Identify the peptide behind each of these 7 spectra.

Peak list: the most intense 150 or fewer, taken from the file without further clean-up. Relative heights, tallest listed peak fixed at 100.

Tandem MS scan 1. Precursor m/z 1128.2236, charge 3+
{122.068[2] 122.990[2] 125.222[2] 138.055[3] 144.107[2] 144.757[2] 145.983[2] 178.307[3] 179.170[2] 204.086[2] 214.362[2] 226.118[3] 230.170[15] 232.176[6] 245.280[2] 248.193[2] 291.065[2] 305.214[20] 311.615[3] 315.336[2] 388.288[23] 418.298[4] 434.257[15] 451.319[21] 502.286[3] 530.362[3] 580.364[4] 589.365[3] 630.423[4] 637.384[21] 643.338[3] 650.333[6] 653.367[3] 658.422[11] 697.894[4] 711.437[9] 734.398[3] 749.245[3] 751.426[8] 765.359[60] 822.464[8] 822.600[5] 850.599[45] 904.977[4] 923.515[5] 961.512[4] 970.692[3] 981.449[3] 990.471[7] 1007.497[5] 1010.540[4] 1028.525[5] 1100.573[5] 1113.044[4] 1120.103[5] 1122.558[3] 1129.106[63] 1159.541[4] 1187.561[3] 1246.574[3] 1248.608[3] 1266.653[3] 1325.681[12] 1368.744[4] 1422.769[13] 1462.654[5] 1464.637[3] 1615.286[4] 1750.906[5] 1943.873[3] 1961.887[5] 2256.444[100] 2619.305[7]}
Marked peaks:
451.319,y1 +K[+304.2071]
580.364,y2 +E
637.384,y3 +G
751.426,y4 +N
822.464,y5 +A
923.515,y6 +T
1010.540,y7 +S
1159.541,y8 +C[+45.9877]
1246.574,y9 +S
1462.654,y11 +SE
434.257,b1 +[+304.2071]-E
650.333,b3 +SE
765.359,b4 +D
990.471,b6 +PQ
1422.769,b7 +K[+304.2071]
1750.906,b11
734.398,y4-NH3
1943.873,y17-NH3
1122.558,prec-NH3(3+)
658.422,internal PQK[+304.2071]
305.214,cleaved tag
Candidate: [+304.2071]-ESEDPQK[+304.2071]PGSSGLSESC[+45.9877]STANGEK[+304.2071]
Estimated confidence: 90%
Source protein: Endothelial cell-specific chemotaxis regulator (Ecscr, Q3TZW0)
Residues: 165-188
Precursor neutral mass: 3381.649 Da

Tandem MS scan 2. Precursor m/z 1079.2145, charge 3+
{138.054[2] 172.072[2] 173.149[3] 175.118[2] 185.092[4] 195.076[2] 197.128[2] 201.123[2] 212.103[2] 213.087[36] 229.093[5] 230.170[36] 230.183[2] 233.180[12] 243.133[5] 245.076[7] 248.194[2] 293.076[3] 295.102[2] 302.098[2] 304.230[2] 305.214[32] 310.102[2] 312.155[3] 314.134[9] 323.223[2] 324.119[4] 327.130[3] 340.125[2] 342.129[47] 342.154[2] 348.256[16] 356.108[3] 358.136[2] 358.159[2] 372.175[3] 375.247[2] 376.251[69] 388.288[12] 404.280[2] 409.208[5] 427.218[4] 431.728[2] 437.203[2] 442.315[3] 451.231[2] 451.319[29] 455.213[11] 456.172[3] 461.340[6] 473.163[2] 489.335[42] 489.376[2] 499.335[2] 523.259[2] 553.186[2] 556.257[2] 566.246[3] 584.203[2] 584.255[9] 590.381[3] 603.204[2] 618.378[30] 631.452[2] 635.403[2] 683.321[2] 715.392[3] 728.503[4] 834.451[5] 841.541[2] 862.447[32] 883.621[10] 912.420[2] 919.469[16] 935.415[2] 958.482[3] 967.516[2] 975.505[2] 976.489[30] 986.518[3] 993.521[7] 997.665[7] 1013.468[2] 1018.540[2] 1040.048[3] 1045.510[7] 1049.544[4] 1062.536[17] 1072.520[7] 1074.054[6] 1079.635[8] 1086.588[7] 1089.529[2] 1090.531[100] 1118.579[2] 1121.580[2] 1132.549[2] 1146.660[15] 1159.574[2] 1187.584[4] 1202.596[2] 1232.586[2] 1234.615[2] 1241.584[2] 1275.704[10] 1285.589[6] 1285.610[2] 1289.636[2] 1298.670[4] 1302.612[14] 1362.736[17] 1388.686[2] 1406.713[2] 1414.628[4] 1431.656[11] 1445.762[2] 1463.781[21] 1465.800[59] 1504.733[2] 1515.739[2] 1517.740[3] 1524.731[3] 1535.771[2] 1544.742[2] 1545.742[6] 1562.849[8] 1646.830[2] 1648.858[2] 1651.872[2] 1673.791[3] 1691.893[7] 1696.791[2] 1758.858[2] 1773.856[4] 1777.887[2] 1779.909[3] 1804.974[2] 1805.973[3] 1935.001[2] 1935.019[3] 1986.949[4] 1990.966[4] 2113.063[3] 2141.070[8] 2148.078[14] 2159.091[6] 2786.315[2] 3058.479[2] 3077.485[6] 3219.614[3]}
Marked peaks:
451.319,y1 +K[+304.2071]
883.621,y2 +K[+304.2071]
442.315,y2(2+)
997.665,y3 +N
499.335,y3(2+)
1146.660,y4 +C[+45.9877]
1275.704,y5 +E
1362.736,y6 +S
1463.781,y7 +T
1562.849,y8 +V
1691.893,y9 +E
1804.974,y10 +I
967.516,y11(2+) +E
376.251,b1 +[+304.2071]-A
489.335,b2 +I
618.378,b3 +E
862.447,b5 +DE
919.469,b6 +G
976.489,b7 +G
1090.531,b8 +N
1187.584,b9 +P
1302.612,b10 +D
1431.656,b11 +E
1544.742,b12 +I
1673.791,b13 +E
1445.762,y7-H2O
715.392,b4-H2O
958.482,b7-H2O
1072.520,b8-H2O
1285.589,b10-NH3
1414.628,b11-NH3
348.256,a1
461.340,a2
590.381,a3
834.451,a5
1062.536,a8
172.072,internal GN
185.092,internal PD-CO
201.123,internal VT
212.103,internal NP
213.087,internal PD
229.093,internal GGN
243.133,internal IE
245.076,internal ED
302.098,internal DEG
324.119,internal PDE-H2O
327.130,internal NPD
342.129,internal PDE
358.136,internal EGGN
358.159,internal IED
372.175,internal EIE
455.213,internal PDEI
456.172,internal NPDE
584.255,internal PDEIE
683.321,internal PDEIEV
305.214,cleaved tag
1805.973,y10+i
Candidate: [+304.2071]-AIEDEGGNPDEIEVTSEC[+45.9877]NK[+304.2071]K[+304.2071]
Estimated confidence: 90%
Source protein: Scaffold attachment factor B1 (Safb, D3YXK2)
Residues: 64-84
Precursor neutral mass: 3234.622 Da

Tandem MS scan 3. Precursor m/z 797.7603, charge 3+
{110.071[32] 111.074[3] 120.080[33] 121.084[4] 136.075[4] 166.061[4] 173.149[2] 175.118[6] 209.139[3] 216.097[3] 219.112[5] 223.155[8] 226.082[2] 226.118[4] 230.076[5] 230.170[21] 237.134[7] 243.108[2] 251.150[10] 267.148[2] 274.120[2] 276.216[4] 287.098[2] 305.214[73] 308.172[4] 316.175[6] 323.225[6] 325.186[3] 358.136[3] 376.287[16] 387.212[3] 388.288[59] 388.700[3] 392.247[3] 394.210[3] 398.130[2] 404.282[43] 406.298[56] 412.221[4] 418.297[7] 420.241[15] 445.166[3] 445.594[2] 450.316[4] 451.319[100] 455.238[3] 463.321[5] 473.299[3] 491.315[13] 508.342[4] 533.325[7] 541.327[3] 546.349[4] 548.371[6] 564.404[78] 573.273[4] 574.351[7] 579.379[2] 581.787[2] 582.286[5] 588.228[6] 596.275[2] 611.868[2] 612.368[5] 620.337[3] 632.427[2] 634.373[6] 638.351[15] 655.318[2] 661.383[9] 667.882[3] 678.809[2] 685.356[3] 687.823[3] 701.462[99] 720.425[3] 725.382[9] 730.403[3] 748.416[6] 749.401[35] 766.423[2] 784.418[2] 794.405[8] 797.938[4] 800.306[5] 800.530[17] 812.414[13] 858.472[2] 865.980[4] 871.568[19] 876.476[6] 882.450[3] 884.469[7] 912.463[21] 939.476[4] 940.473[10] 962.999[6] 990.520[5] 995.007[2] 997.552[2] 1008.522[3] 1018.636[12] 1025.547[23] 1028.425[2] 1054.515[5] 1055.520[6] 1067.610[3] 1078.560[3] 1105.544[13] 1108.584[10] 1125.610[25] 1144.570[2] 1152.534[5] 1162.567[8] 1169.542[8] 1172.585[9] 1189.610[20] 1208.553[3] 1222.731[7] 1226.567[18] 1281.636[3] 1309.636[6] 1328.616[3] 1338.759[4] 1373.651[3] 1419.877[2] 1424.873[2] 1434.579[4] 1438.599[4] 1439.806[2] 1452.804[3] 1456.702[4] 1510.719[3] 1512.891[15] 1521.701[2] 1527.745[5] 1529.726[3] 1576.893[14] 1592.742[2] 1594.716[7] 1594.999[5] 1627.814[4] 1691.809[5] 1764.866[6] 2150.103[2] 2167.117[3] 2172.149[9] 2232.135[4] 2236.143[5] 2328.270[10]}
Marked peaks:
451.319,y1 +K(+304.21)
564.404,y2 +L
701.462,y3 +H
800.530,y4 +V
871.568,y5 +A
1018.636,y6 +F
1222.731,y8 +GF
611.868,y8(2+)
404.282,b1 +(+304.21)-V
491.315,b2 +S
638.351,b3 +M(+15.99)
725.382,b4 +S
812.414,b5 +S
940.473,b6 +Q
1054.515,b7 +N
1169.542,b8 +D
1226.567,b9 +G
473.299,b2-H2O
574.351,b3-CH4SO
620.337,b3-H2O
661.383,b4-CH4SO
748.416,b5-CH4SO
794.405,b5-H2O
876.476,b6-CH4SO
990.520,b7-CH4SO
1105.544,b8-CH4SO
1162.567,b9-CH4SO
1208.553,b9-H2O
1309.636,b10-CH4SO
1456.702,b11-CH4SO
1527.745,b12-CH4SO
376.287,a1
463.321,a2
784.418,a5
209.139,internal VH-CO
216.097,internal SQ
219.112,internal FA
223.155,internal HL-CO
230.076,internal ND
237.134,internal VH
243.108,internal QN
251.150,internal HL
287.098,internal NDG
308.172,internal AVH
358.136,internal QND
445.166,internal SQND
455.238,internal FAVH
110.071,Imm-H
120.080,Imm-F
305.214,cleaved tag
111.074,Imm-H+i
121.084,Imm-F+i
1055.520,b7+i
Candidate: (+304.21)-VSM(+15.99)SSQNDGFFAVHLK(+304.21)
Estimated confidence: 99%
Monoisotopic mass: 2390.2550 Da
Backbone bonds with an ion: 15 of 15
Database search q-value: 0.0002
Source protein: Unconventional myosin-Ib (Myo1b, P46735)
Residues: 1008-1023
Precursor neutral mass: 2390.259 Da

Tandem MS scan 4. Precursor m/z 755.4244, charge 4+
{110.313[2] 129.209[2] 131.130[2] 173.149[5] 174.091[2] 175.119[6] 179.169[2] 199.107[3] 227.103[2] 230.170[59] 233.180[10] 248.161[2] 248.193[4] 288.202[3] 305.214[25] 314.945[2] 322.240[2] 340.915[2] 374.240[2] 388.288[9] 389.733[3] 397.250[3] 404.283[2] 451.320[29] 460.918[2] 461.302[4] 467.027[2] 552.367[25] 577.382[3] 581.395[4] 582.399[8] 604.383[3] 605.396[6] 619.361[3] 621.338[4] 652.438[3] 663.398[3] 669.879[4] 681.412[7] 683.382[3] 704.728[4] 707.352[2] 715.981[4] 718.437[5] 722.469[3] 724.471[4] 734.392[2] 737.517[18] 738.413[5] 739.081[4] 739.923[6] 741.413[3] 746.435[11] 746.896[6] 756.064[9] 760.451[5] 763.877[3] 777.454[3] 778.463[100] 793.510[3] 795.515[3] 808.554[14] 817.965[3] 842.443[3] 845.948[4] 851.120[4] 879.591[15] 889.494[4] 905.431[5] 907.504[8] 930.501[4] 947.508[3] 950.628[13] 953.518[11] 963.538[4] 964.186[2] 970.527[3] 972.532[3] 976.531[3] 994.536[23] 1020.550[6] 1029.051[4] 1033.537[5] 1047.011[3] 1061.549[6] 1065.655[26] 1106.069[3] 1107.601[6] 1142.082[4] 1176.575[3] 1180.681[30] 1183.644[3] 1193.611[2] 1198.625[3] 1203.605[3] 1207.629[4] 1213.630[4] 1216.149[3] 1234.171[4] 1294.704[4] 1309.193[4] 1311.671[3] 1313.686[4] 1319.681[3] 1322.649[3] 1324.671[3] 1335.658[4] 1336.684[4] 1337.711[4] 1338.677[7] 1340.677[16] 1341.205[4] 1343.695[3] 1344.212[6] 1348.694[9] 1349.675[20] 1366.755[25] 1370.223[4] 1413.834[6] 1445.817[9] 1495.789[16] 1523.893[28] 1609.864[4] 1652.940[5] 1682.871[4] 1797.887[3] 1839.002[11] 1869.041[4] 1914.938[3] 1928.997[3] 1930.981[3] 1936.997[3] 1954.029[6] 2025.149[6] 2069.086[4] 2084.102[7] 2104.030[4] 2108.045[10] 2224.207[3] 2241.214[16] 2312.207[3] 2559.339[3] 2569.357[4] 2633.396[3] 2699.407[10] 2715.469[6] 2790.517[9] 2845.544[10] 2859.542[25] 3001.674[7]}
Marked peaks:
451.320,y1 +K(+304.21)
552.367,y2 +T
681.412,y3 +E
778.463,y4 +P
389.733,y4(2+)
907.504,y5 +E
994.536,y6 +S
1523.893,y8 +PK(+304.21)
1652.940,y9 +E
1839.002,y11 +GE
1954.029,y12 +D
1106.069,y15(2+) +AAD
737.517,b1 +(+304.21)-K(+304.21)
808.554,b2 +A
879.591,b3 +A
950.628,b4 +A
1065.655,b5 +D
1180.681,b6 +D
619.361,b7(2+) +G
1366.755,b8 +E
1495.789,b9 +E
2025.149,b11 +PK(+304.21)
704.728,b12(3+) +S
2241.214,b13 +E
1234.171,b15(2+) +PE
663.398,y3-H2O
760.451,y4-H2O
889.494,y5-H2O
976.531,y6-H2O
817.965,y9-H2O(2+)
1936.997,y12-NH3
1061.549,y14-H2O(2+)
2224.207,b13-NH3
199.107,internal EP-CO
227.103,internal EP
746.435,internal EPK(+304.21)S
972.532,internal PK(+304.21)SEPE
305.214,cleaved tag
Candidate: (+304.21)-K(+304.21)AAADDGEEPK(+304.21)SEPETK(+304.21)
Estimated confidence: 99%
Monoisotopic mass: 3017.6663 Da
Backbone bonds with an ion: 15 of 16
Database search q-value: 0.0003
Source protein: DNA repair nuclease/redox regulator APEX1 (Apex1, P28352)
Residues: 7-23
Precursor neutral mass: 3017.668 Da

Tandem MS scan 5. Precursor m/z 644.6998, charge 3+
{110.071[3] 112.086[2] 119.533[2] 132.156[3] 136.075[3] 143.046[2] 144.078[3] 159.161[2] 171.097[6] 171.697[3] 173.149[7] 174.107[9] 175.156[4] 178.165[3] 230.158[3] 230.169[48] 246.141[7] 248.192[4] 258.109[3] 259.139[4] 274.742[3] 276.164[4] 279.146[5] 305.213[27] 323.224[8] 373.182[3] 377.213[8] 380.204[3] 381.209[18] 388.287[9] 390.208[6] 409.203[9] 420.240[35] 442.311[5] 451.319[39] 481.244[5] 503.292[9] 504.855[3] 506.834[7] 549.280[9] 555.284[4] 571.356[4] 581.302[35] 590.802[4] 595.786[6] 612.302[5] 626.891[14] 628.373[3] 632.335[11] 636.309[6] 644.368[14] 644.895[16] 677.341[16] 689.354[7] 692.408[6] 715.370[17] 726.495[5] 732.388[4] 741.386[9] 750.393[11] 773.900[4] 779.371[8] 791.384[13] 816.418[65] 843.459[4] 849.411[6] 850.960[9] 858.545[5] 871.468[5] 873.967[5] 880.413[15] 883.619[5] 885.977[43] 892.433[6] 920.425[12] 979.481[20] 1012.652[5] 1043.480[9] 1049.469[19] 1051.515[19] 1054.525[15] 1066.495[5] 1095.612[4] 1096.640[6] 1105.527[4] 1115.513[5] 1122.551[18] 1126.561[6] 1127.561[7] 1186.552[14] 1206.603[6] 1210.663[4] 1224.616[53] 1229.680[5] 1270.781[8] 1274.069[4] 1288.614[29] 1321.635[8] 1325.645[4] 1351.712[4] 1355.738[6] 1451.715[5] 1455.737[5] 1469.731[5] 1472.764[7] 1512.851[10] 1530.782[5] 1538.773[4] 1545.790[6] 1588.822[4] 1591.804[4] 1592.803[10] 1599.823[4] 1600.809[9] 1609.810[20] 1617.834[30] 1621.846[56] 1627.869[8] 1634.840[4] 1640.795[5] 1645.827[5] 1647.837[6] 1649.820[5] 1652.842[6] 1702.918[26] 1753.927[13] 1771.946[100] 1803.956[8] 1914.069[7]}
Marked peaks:
451.319,y1 +K(+304.21)
883.619,y2 +K(+304.21)
442.311,y2(2+)
1012.652,y3 +E
506.834,y3(2+)
571.356,y4(2+) +E
628.373,y5(2+) +N
692.408,y6(2+) +Q
1512.851,y7 +E
420.240,b1 +(+304.21)-D
549.280,b2 +E
677.341,b3 +Q
791.384,b4 +N
920.425,b5 +E
1049.469,b6 +E
741.386,b7(2+) +K(+304.21)
732.388,b7-H2O(2+)
892.433,a5
305.213,cleaved tag
Candidate: (+304.21)-DEQNEEK(+304.21)K(+304.21)
Estimated confidence: 90%
Monoisotopic mass: 1931.0782 Da
Backbone bonds with an ion: 7 of 7
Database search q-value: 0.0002
Source protein: Myosin-10 (Myh10, Q61879)
Residues: 1584-1591
Precursor neutral mass: 1931.078 Da

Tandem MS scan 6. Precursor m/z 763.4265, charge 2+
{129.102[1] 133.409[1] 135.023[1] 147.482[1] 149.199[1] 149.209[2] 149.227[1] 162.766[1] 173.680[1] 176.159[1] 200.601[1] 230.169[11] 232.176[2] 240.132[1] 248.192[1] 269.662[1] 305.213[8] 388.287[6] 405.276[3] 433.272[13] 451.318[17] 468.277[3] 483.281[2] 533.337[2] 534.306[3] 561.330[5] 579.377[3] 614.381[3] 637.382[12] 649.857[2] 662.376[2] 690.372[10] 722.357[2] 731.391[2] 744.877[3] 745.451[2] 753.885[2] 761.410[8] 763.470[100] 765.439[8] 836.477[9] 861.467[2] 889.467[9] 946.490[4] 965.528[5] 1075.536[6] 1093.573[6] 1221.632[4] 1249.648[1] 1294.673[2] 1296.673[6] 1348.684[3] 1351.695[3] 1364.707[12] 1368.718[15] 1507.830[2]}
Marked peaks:
451.318,y1 +K(+304.21)
637.382,y3 +GE
765.439,y4 +Q
836.477,y5 +A
965.528,y6 +E
1093.573,y7 +Q
433.272,b1 +(+304.21)-Q
561.330,b2 +Q
690.372,b3 +E
761.410,b4 +A
889.467,b5 +Q
946.490,b6 +G
1075.536,b7 +E
405.276,a1
533.337,a2
662.376,a3
861.467,a5
305.213,cleaved tag
Candidate: (+304.21)-QQEAQGEK(+304.21)
Estimated confidence: 99%
Monoisotopic mass: 1524.8393 Da
Backbone bonds with an ion: 7 of 7
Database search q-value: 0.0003
Source protein: UBX domain-containing protein 8 (Ubxn8, Q9QZ49)
Residues: 87-94
Precursor neutral mass: 1524.838 Da

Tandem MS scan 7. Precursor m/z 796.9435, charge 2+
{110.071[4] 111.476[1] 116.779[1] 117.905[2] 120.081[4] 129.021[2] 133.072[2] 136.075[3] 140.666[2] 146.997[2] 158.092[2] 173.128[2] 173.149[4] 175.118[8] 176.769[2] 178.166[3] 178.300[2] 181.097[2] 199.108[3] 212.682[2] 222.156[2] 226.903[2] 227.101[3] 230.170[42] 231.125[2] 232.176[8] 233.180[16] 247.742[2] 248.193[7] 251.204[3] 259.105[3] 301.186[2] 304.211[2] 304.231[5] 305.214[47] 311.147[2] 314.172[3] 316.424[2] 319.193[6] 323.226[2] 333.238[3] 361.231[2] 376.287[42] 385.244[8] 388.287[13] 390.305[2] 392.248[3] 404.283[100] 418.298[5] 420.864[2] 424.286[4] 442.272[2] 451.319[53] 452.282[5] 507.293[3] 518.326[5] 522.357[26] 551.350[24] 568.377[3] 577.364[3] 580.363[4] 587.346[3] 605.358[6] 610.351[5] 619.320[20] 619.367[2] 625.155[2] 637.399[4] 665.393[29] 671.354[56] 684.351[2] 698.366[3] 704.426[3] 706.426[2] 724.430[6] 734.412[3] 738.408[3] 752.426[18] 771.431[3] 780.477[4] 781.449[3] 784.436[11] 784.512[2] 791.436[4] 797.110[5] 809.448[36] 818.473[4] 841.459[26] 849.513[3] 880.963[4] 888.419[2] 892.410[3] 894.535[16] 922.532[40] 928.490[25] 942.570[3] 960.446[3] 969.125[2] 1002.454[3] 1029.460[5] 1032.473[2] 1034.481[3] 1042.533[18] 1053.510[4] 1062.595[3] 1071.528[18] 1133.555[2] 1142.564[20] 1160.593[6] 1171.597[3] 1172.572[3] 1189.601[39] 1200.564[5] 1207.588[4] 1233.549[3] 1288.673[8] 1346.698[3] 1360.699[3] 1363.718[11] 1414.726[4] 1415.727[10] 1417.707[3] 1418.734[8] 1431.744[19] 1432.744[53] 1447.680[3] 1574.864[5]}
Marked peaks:
451.319,y1 +K[+304.2071]
522.357,y2 +A
671.354,y3 +C[+45.9877]
784.436,y4 +I
841.459,y5 +G
928.490,y6 +S
1042.533,y7 +N
1189.601,y8 +F
404.283,b1 +[+304.2071]-V
551.350,b2 +F
665.393,b3 +N
752.426,b4 +S
809.448,b5 +G
922.532,b6 +I
1071.528,b7 +C[+45.9877]
1142.564,b8 +A
1171.597,y8-H2O
1172.572,y8-NH3
734.412,b4-H2O
791.436,b5-H2O
1053.510,b7-H2O
376.287,a1
637.399,a3
724.430,a4
781.449,a5
894.535,a6
259.105,internal NSG
120.081,Imm-F
305.214,cleaved tag
Candidate: [+304.2071]-VFNSGIC[+45.9877]AK[+304.2071]
Estimated confidence: 90%
Source protein: GTPase IMAP family member 4 (Gimap4, Q99JY3)
Residues: 55-63
Precursor neutral mass: 1591.872 Da

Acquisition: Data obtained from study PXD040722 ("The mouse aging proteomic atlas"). The origin of the sample is Mus musculus. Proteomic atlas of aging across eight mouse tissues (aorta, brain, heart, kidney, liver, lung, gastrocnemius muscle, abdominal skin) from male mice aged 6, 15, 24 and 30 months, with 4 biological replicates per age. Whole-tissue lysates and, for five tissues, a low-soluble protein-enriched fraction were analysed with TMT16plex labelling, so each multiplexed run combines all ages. Peptides were generated by digestion with trypsin. Acquired on Orbitrap Fusion Lumos.